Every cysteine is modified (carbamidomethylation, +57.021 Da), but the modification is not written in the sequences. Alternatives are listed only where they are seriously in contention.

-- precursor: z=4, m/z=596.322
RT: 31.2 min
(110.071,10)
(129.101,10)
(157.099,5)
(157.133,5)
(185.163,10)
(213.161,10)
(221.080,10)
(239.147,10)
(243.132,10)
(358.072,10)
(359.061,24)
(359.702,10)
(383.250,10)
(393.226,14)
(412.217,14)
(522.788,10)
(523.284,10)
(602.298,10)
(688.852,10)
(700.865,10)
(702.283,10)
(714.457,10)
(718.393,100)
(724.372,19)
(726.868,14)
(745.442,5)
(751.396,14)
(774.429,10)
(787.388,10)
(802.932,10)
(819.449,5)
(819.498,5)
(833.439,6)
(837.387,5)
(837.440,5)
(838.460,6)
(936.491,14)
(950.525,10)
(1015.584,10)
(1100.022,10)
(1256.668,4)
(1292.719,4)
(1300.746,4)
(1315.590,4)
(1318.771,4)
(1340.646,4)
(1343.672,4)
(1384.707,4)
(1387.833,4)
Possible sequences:
- IVGVRDFYVKDCVLPDIFAR - strong, 90%
Mods: only the fixed ones | Chemical formula: C110H172N28O29S | Monoisotopic mass: 2381.2566 Da | Matched intensity: 33% | Bonds covered: 6 of 19 | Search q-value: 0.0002
Peaks accounted for:
| m/z | ion |
|---|---|
| 718.393 | y6 |
| 393.226 | y3 |
| 726.868 | b12^2 |
| 185.163 | a2 |
| 213.161 | b2 |
| 359.702 | y6^2 |
| 950.525 | b8 |
| 1292.719 | b11 |

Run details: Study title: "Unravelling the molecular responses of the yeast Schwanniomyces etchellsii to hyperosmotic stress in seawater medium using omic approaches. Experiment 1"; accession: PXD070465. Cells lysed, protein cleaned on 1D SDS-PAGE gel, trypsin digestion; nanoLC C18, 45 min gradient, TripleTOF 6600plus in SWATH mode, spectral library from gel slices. The sample: organism: Schwanniomyces etchellsii; strain: CECT 11406; material: yeast cells. Proteins were cut into peptides with trypsin. Mass spectrometer used: TripleTOF 6600+.